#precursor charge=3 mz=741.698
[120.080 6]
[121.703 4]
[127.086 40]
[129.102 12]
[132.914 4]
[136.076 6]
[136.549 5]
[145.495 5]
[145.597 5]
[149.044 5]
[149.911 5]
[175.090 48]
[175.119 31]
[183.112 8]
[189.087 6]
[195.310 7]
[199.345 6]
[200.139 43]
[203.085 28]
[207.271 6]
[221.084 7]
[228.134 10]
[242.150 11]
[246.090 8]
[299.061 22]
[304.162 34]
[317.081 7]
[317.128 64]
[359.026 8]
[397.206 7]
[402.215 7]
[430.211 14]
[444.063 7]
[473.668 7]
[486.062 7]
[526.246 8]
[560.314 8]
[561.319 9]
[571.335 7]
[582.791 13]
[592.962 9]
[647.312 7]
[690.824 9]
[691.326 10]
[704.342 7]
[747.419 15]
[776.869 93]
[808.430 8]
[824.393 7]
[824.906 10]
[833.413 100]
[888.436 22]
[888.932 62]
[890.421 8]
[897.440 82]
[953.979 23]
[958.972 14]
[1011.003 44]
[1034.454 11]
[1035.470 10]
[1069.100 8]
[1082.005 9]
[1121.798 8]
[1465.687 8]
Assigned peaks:
120.080 → immonium F
175.090 → a2
175.119 → y1
189.087 → int. TS
200.139 → int. NI-28
203.085 → b2
228.134 → int. NI
242.150 → int. IQ
246.090 → int. MN
304.162 → y2
317.128 → b3
402.215 → a4
430.211 → b4
526.246 → y8^2
582.791 → y9^2
647.312 → y10^2
690.824 → y11^2
691.326 → y11^2 isotope
776.869 → y13^2
824.906 → y14-17^2
833.413 → y14^2
888.436 → y15-18^2
888.932 → y15-17^2
897.440 → y15^2
953.979 → y16^2
1011.003 → y17^2
1034.454 → y8-17
Proposed peptides:
1. AMNIQLATSEISNFRNEER (secure)
Mods: none | Elemental formula: C92H151N29O33S | Bond coverage: 11 of 18 | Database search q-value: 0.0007 | Measured neutral mass: 2222.072 Da

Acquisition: The protease here was trypsin. Which instrument? Orbitrap Fusion.